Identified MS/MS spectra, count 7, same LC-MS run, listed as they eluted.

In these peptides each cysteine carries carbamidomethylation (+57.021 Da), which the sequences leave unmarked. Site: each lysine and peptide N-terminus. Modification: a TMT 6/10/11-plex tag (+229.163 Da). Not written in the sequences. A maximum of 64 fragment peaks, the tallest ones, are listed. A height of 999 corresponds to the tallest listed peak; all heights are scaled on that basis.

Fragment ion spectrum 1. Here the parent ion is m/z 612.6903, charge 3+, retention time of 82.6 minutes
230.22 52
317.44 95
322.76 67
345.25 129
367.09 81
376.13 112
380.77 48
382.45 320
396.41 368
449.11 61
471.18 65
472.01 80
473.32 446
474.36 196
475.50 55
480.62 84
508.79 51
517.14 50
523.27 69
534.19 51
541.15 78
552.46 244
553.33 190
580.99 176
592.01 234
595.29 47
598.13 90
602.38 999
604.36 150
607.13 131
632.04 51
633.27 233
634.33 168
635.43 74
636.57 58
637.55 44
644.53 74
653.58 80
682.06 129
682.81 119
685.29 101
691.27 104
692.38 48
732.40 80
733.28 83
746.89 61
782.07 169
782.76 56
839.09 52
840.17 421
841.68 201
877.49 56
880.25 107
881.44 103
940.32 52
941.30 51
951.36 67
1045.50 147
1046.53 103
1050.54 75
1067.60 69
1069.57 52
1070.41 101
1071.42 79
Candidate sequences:
- KGFPAGSTTWAVR (prob. 99%)
Mods: only the fixed ones; Calculated mass: 1835.0459 Da
Fragment assignments:
230.22 52 ?
317.44 95 ?
322.76 67 b2++
345.25 129 y3
367.09 81 y6++
376.13 112 ?
380.77 48 ?
382.45 320 ?
396.41 368 b3++
449.11 61 ?
471.18 65 ?
472.01 80 ?
473.32 446 ?
474.36 196 ?
475.50 55 ?
480.62 84 b5++
508.79 51 b6++
517.14 50 ?
523.27 69 y10++
534.19 51 ?
541.15 78 ?
552.46 244 b7++
553.33 190 ?
580.99 176 ?
592.01 234 ?
595.29 47 ?
598.13 90 ?
602.38 999 b8++
604.36 150 ?
607.13 131 ?
632.04 51 ?
633.27 233 ?
634.33 168 ?
635.43 74 ?
636.57 58 ?
637.55 44 ?
644.53 74 b2
653.58 80 b9++
682.06 129 ?
682.81 119 ?
685.29 101 ?
691.27 104 ?
692.38 48 ?
732.40 80 ?
733.28 83 y6
746.89 61 ?
782.07 169 b11++
782.76 56 ?
839.09 52 ?
840.17 421 ?
841.68 201 ?
877.49 56 y8
880.25 107 ?
881.44 103 ?
940.32 52 ?
941.30 51 ?
951.36 67 ?
1045.50 147 y10
1046.53 103 y10 isotope
1050.54 75 ?
1067.60 69 ?
1069.57 52 ?
1070.41 101 ?
1071.42 79 ?

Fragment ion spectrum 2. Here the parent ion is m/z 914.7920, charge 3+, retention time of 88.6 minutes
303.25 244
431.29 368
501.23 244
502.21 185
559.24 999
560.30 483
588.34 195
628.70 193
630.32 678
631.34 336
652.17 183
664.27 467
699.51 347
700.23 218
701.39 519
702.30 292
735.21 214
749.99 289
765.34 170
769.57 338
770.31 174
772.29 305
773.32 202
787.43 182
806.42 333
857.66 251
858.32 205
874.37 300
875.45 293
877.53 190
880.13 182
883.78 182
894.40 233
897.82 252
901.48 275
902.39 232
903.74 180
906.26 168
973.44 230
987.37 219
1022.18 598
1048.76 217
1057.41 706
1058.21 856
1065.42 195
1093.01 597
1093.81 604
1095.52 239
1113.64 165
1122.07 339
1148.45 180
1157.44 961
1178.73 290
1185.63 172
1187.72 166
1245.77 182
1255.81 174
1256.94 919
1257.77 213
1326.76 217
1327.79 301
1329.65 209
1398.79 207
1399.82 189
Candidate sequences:
- ISGGADGSPAAAAAATGSQAEAAAGAQAGR (prob. 99%)
Mods: only the fixed ones; Calculated mass: 2741.3532 Da
Fragment assignments:
303.25 244 y3
431.29 368 y4
501.23 244 ?
502.21 185 ?
559.24 999 y6
560.30 483 y6 isotope
588.34 195 ?
628.70 193 ?
630.32 678 y7
631.34 336 y7 isotope
652.17 183 ?
664.27 467 ?
699.51 347 b15++
700.23 218 ?
701.39 519 y8
702.30 292 y8 isotope
735.21 214 ?
749.99 289 b16++
765.34 170 ?
769.57 338 b17-H2O++
770.31 174 ?
772.29 305 y9
773.32 202 ?
787.43 182 b7
806.42 333 ?
857.66 251 ?
858.32 205 ?
874.37 300 b8
875.45 293 ?
877.53 190 ?
880.13 182 ?
883.78 182 ?
894.40 233 ?
897.82 252 ?
901.48 275 y10
902.39 232 ?
903.74 180 ?
906.26 168 ?
973.44 230 ?
987.37 219 ?
1022.18 598 ?
1048.76 217 ?
1057.41 706 b23++
1058.21 856 ?
1065.42 195 ?
1093.01 597 b24++
1093.81 604 ?
1095.52 239 b11-H2O
1113.64 165 b11
1122.07 339 ?
1148.45 180 ?
1157.44 961 y28++
1178.73 290 ?
1185.63 172 ?
1187.72 166 y13
1245.77 182 ?
1255.81 174 ?
1256.94 919 ?
1257.77 213 ?
1326.76 217 b14
1327.79 301 ?
1329.65 209 ?
1398.79 207 ?
1399.82 189 ?

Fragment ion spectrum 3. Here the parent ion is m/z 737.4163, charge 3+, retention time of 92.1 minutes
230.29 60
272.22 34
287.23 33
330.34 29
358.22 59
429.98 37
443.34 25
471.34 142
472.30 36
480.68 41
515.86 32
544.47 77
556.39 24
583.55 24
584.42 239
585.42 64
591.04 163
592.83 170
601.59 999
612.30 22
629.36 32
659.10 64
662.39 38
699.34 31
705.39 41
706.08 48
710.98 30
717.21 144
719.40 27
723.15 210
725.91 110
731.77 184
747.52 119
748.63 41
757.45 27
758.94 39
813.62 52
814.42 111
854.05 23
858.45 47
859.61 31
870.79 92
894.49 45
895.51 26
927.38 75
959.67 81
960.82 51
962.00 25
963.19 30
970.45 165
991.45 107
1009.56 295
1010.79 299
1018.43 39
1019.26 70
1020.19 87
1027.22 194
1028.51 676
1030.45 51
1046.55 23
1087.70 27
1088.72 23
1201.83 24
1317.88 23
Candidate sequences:
- GALIYFDNGATTQKPR (prob. 99%)
Mods: only the fixed ones; Calculated mass: 2209.2261 Da
Fragment assignments:
230.29 60 ?
272.22 34 y2
287.23 33 b1
330.34 29 a2
358.22 59 b2
429.98 37 y5++
443.34 25 a3
471.34 142 b3
472.30 36 b3 isotope
480.68 41 ?
515.86 32 y7++
544.47 77 y8++
556.39 24 a4
583.55 24 ?
584.42 239 b4
585.42 64 b4 isotope
591.04 163 b9++
592.83 170 y9-NH3++ or y9-H2O++
601.59 999 y9++
612.30 22 ?
629.36 32 y3
659.10 64 y10++
662.39 38 ?
699.34 31 ?
705.39 41 ?
706.08 48 ?
710.98 30 ?
717.21 144 ?
719.40 27 ?
723.15 210 ?
725.91 110 ?
731.77 184 precursor-H2O+++
747.52 119 b5
748.63 41 b5 isotope
757.45 27 y4
758.94 39 ?
813.62 52 ?
814.42 111 y12++
854.05 23 ?
858.45 47 ?
859.61 31 ?
870.79 92 y13++
894.49 45 b6
895.51 26 b6 isotope
927.38 75 ?
959.67 81 y6
960.82 51 y6 isotope
962.00 25 ?
963.19 30 ?
970.45 165 b14++
991.45 107 ?
1009.56 295 b7
1010.79 299 ?
1018.43 39 ?
1019.26 70 ?
1020.19 87 ?
1027.22 194 ?
1028.51 676 ?
1030.45 51 ?
1046.55 23 ?
1087.70 27 y8
1088.72 23 y8 isotope
1201.83 24 y9
1317.88 23 ?

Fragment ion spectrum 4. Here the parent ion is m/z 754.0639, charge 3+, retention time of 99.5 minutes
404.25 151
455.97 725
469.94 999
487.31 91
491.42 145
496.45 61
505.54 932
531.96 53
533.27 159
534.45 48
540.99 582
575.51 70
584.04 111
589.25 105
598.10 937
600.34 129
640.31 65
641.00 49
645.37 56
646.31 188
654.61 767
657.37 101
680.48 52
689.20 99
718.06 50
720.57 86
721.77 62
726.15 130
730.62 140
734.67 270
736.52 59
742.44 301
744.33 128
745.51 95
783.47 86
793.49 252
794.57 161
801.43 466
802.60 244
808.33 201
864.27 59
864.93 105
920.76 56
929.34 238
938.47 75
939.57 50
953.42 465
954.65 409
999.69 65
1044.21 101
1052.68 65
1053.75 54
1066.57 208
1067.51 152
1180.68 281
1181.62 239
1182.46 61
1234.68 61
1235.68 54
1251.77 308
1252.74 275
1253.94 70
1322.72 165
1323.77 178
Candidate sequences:
- TVGIGSGHAANLCFLESAAR (prob. 99%)
Mods: only the fixed ones; Calculated mass: 2259.1633 Da
Fragment assignments:
404.25 151 y4
455.97 725 ?
469.94 999 b8++
487.31 91 b3
491.42 145 ?
496.45 61 ?
505.54 932 b9++
531.96 53 b10-H2O++
533.27 159 y5
534.45 48 y5 isotope
540.99 582 b10++
575.51 70 ?
584.04 111 ?
589.25 105 ?
598.10 937 b11++
600.34 129 b4
640.31 65 ?
641.00 49 ?
645.37 56 b12-H2O++
646.31 188 y6
654.61 767 b12++
657.37 101 b5
680.48 52 ?
689.20 99 ?
718.06 50 ?
720.57 86 ?
721.77 62 ?
726.15 130 ?
730.62 140 y13++
734.67 270 b13++
736.52 59 ?
742.44 301 ?
744.33 128 b6
745.51 95 ?
783.47 86 b7-H2O
793.49 252 y7
794.57 161 y7 isotope
801.43 466 b7
802.60 244 ?
808.33 201 b14++
864.27 59 ?
864.93 105 b15++
920.76 56 ?
929.34 238 b16++
938.47 75 b8
939.57 50 b8 isotope
953.42 465 y8
954.65 409 ?
999.69 65 ?
1044.21 101 ?
1052.68 65 ?
1053.75 54 ?
1066.57 208 y9
1067.51 152 y9 isotope
1180.68 281 y10
1181.62 239 y10 isotope
1182.46 61 ?
1234.68 61 y11-NH3
1235.68 54 y11-NH3 isotope
1251.77 308 y11
1252.74 275 y11 isotope
1253.94 70 ?
1322.72 165 y12
1323.77 178 ?

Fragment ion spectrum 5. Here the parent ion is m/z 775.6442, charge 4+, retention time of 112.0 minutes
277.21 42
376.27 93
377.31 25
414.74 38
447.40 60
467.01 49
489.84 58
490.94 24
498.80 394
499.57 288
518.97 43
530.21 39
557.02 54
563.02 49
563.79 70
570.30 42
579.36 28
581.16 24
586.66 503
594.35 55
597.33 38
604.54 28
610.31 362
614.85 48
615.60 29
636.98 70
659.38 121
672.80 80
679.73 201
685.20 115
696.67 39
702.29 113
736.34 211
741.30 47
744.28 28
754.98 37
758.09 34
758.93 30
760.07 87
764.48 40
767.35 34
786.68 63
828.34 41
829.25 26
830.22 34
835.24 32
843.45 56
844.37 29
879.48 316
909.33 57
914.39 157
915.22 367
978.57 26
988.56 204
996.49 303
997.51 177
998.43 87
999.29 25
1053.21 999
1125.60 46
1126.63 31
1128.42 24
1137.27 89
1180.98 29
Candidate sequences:
- AYHEQLSVAEITNAAFEPASM[Oxidation]M[Oxidation]AK (prob. 99%)
Mods: oxidation on M21 and oxidation on M22; Calculated mass: 3098.5459 Da
Fragment assignments:
277.21 42 ?
376.27 93 y1
377.31 25 y1 isotope
414.74 38 ?
447.40 60 y2
467.01 49 ?
489.84 58 ?
490.94 24 ?
498.80 394 y7++
499.57 288 ?
518.97 43 ?
530.21 39 ?
557.02 54 ?
563.02 49 ?
563.79 70 ?
570.30 42 ?
579.36 28 ?
581.16 24 ?
586.66 503 ?
594.35 55 y3
597.33 38 ?
604.54 28 ?
610.31 362 ?
614.85 48 ?
615.60 29 ?
636.98 70 ?
659.38 121 ?
672.80 80 y10++
679.73 201 b10++
685.20 115 ?
696.67 39 ?
702.29 113 a4
736.34 211 b11++
741.30 47 y4
744.28 28 ?
754.98 37 ?
758.09 34 ?
758.93 30 ?
760.07 87 ?
764.48 40 ?
767.35 34 ?
786.68 63 ?
828.34 41 y5
829.25 26 y5 isotope
830.22 34 ?
835.24 32 ?
843.45 56 b13++
844.37 29 ?
879.48 316 ?
909.33 57 ?
914.39 157 b15++
915.22 367 ?
978.57 26 y7-H2O
988.56 204 ?
996.49 303 y7
997.51 177 y7 isotope
998.43 87 ?
999.29 25 ?
1053.21 999 ?
1125.60 46 y8
1126.63 31 y8 isotope
1128.42 24 ?
1137.27 89 ?
1180.98 29 ?

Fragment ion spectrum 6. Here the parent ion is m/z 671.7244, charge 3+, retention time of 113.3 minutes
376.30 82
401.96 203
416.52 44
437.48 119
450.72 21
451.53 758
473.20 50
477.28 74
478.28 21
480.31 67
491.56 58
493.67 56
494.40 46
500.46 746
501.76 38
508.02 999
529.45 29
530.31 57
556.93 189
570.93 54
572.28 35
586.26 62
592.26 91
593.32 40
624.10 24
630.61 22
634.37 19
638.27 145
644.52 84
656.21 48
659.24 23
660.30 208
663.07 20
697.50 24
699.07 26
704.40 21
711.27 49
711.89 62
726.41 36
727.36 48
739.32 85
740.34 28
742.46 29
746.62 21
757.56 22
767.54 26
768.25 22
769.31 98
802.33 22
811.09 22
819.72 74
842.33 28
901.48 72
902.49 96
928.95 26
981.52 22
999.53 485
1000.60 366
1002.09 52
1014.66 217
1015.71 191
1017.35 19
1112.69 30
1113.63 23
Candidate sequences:
- HIPGPAVLPYFDTK (prob. 99%)
Mods: only the fixed ones; Calculated mass: 2012.1501 Da
Fragment assignments:
376.30 82 y1
401.96 203 b6++
416.52 44 ?
437.48 119 ?
450.72 21 ?
451.53 758 b7++
473.20 50 ?
477.28 74 y2
478.28 21 y2 isotope
480.31 67 b2
491.56 58 ?
493.67 56 ?
494.40 46 ?
500.46 746 y6++
501.76 38 ?
508.02 999 b8++
529.45 29 ?
530.31 57 ?
556.93 189 y7++
570.93 54 ?
572.28 35 ?
586.26 62 ?
592.26 91 y3
593.32 40 y3 isotope
624.10 24 ?
630.61 22 ?
634.37 19 b4
638.27 145 b10++
644.52 84 ?
656.21 48 ?
659.24 23 ?
660.30 208 ?
663.07 20 ?
697.50 24 ?
699.07 26 ?
704.40 21 ?
711.27 49 ?
711.89 62 ?
726.41 36 ?
727.36 48 ?
739.32 85 y4
740.34 28 y4 isotope
742.46 29 ?
746.62 21 ?
757.56 22 ?
767.54 26 y12++
768.25 22 ?
769.31 98 b12++
802.33 22 ?
811.09 22 ?
819.72 74 ?
842.33 28 ?
901.48 72 b7
902.49 96 y5
928.95 26 ?
981.52 22 y6-H2O
999.53 485 y6
1000.60 366 y6 isotope
1002.09 52 ?
1014.66 217 b8
1015.71 191 ?
1017.35 19 ?
1112.69 30 y7
1113.63 23 y7 isotope

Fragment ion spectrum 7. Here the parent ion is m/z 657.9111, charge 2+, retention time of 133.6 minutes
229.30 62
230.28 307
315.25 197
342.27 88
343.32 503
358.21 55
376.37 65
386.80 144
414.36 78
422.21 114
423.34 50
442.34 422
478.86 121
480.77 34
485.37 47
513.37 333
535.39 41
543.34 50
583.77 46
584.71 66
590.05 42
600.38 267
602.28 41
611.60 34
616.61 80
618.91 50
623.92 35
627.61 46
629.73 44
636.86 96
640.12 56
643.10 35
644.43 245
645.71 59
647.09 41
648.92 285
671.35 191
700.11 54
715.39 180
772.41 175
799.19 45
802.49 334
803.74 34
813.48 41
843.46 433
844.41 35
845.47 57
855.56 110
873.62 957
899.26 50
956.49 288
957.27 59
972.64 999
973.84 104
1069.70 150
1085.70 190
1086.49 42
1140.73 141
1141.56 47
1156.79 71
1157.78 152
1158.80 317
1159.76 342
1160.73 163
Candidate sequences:
- LVAMAGALLAR (prob. 99%)
Mods: only the fixed ones; Calculated mass: 1313.8056 Da
Fragment assignments:
229.30 62 ?
230.28 307 ?
315.25 197 a1
342.27 88 y3-NH3
343.32 503 b1
358.21 55 ?
376.37 65 ?
386.80 144 ?
414.36 78 a2
422.21 114 ?
423.34 50 ?
442.34 422 b2
478.86 121 ?
480.77 34 ?
485.37 47 a3
513.37 333 b3
535.39 41 ?
543.34 50 y5
583.77 46 ?
584.71 66 ?
590.05 42 ?
600.38 267 y6
602.28 41 ?
611.60 34 ?
616.61 80 ?
618.91 50 ?
623.92 35 ?
627.61 46 ?
629.73 44 ?
636.86 96 ?
640.12 56 ?
643.10 35 ?
644.43 245 b4
645.71 59 ?
647.09 41 ?
648.92 285 precursor-H2O++
671.35 191 y7
700.11 54 ?
715.39 180 b5
772.41 175 b6
799.19 45 ?
802.49 334 y8
803.74 34 ?
813.48 41 ?
843.46 433 b7
844.41 35 b7 isotope
845.47 57 ?
855.56 110 ?
873.62 957 y9
899.26 50 ?
956.49 288 b8
957.27 59 ?
972.64 999 y10
973.84 104 ?
1069.70 150 b9
1085.70 190 ?
1086.49 42 ?
1140.73 141 b10
1141.56 47 b10 isotope
1156.79 71 ?
1157.78 152 ?
1158.80 317 ?
1159.76 342 ?
1160.73 163 ?

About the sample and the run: The biological source of the sample is Paratrimastix pyriformis. Conditions of this sample: material: cells; tmt channels: differential centrifugation subcellular fractions (LOPIT). Digest: trypsin. Instrument: Orbitrap Fusion (fragmentation by CID). MS2 resolution: low (0.5 m/z tolerance).